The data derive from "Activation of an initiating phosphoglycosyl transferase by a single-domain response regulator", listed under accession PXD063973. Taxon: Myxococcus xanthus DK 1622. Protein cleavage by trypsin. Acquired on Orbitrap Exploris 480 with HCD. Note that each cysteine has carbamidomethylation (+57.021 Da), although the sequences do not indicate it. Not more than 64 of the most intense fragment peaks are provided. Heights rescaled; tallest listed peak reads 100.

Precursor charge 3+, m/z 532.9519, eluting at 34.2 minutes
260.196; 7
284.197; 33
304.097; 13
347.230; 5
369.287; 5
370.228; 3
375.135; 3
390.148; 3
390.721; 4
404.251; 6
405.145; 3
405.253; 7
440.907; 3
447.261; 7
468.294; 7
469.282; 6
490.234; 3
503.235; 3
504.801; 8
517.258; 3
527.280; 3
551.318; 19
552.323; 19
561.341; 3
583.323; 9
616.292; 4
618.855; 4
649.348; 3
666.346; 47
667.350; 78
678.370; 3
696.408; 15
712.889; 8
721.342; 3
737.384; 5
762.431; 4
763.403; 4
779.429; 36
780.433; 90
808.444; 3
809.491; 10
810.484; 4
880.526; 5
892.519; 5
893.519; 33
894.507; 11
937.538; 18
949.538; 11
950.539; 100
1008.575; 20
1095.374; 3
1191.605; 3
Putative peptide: ATGMDIAGAIIDHALK
Match confidence: 99%
PTMs: none | Mass error: -0.2 ppm | Intensity explained: 24% | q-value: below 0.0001 | Protein's organism: Myxococcus xanthus
Peak labels: 260.196: y2, 304.097: internal GMD, 405.145: internal TGMD, 405.253: y7^2, 468.294: y4, 469.282: y9^2, 504.801: y10^2, 527.280: prec-NH3^3, 552.323: y11-H2O^2, 561.341: y11^2, 583.323: y5, 618.855: y12^2, 696.408: y6, 712.889: y14^2, 763.403: y15^2, 809.491: y7, 880.526: y8, 937.538: y9, 1008.575: y10
Further peaks fit a co-eluting peptide: LGLLDFGSIK/2 at m/z 531.81, with 284.197: b3, 347.230: y3, 404.251: y4, 551.318: y5, 666.346: y6, 779.429: y7, 892.519: y8, 949.538: y9